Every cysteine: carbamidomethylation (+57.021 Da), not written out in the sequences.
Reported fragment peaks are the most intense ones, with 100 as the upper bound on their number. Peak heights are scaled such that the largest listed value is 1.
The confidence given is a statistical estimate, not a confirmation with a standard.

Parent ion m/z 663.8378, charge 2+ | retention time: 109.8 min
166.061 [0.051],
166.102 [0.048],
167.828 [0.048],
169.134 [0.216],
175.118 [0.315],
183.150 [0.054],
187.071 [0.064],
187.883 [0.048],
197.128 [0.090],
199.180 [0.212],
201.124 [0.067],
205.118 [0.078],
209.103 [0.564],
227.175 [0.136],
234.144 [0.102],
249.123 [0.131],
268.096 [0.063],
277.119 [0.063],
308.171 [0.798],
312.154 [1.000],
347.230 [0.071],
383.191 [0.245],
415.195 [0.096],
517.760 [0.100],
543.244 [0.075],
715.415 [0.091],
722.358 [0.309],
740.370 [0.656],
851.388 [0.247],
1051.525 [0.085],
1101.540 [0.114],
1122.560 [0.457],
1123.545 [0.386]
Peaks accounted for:
y2 +VS 205.118
b2 +AH 209.103
b3 +V 308.171
b7 740.370
b10 +PVD 1051.525
b11 +A 1122.560
b7-H2O 722.358
int. VP-CO 169.134
int. DA 187.071
int. VP 197.128
int. FT 249.123
int. PVD 312.154
int. PVDA 383.191
Match: AHVPSFTPVDAVS - highly likely, 90%
Mods: none
Elemental formula: C60H91N15O19
Theoretical neutral mass: 1325.6616 Da
Mass error: -0.4 ppm
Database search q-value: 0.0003
Source protein: Protein PilG (pilG, P46384)
Organism: Pseudomonas aeruginosa
Neutral mass: 1325.661 Da

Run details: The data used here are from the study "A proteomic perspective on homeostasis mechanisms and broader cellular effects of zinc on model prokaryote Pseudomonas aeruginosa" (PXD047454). Species sampled: Pseudomonas aeruginosa PAO1. Sample conditions: material: cells; medium: M9 minimal medium; time: 16 h (mid-log phase). The enzyme used for digestion was trypsin. Instrument of acquisition: Q Exactive.